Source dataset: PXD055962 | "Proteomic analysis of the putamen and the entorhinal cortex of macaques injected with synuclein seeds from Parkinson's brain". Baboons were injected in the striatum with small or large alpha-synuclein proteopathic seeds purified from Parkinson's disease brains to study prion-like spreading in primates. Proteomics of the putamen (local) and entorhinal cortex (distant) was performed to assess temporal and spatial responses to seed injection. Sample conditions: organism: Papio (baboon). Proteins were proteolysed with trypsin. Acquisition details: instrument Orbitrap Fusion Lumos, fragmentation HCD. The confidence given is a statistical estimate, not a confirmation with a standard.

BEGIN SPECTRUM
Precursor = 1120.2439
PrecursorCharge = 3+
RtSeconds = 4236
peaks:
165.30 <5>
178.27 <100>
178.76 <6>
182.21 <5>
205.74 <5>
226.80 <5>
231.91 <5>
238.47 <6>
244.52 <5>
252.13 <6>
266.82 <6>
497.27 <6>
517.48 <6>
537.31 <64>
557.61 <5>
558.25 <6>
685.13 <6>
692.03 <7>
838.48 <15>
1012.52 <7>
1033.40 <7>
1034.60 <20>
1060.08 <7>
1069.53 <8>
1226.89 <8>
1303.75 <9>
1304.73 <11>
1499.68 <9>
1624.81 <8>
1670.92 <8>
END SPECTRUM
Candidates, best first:
#1 KPAAAGLSAAPVPTAPAAGAPLM(ox)DFGNDFVPPAPR (60%)
#2 anything else (40%)
Measured neutral mass: 3357.710 Da
Labelled peaks:
| m/z | ion |
|---|---|
| 537.31 | y5 |
| 1012.52 | y9 |
| 1069.53 | y10 |
| 838.48 | b10 |
| 1034.60 | b12 |
| 1303.75 | b15 |
| 1670.92 | b20 |
| 1624.81 | y15-CH4SO |